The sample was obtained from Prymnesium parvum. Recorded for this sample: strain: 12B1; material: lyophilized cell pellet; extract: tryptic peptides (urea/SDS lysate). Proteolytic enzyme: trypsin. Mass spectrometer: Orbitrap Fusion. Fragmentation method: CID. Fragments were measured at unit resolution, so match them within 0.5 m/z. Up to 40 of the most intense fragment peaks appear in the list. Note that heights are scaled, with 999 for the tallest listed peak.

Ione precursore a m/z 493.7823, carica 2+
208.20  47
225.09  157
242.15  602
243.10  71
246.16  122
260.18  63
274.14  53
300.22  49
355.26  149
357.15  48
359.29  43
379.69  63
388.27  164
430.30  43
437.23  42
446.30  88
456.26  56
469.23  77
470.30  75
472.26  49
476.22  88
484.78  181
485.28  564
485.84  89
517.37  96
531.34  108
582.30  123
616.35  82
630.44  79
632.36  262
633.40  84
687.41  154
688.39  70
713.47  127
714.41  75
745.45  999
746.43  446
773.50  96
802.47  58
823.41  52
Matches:
1. LQLDASAIR (confidence 0.99)
Error: -5.7 ppm | Matched intensity: 55% | Backbone bonds with an ion: 6 of 8 | Protein match: UDP-glucose:glycoprotein glucosyltransferase (AB1Y20_009863, A0AB34K764) | Location: 413-421
Assignments:
225.09,b2-NH3
242.15,b2
355.26,b3
359.29,y3
437.23,y8²⁺
446.30,y4
470.30,b4
484.78,p-H2O²⁺
517.37,y5
632.36,y6
633.40,y6 isotope
745.45,y7
746.43,y7 isotope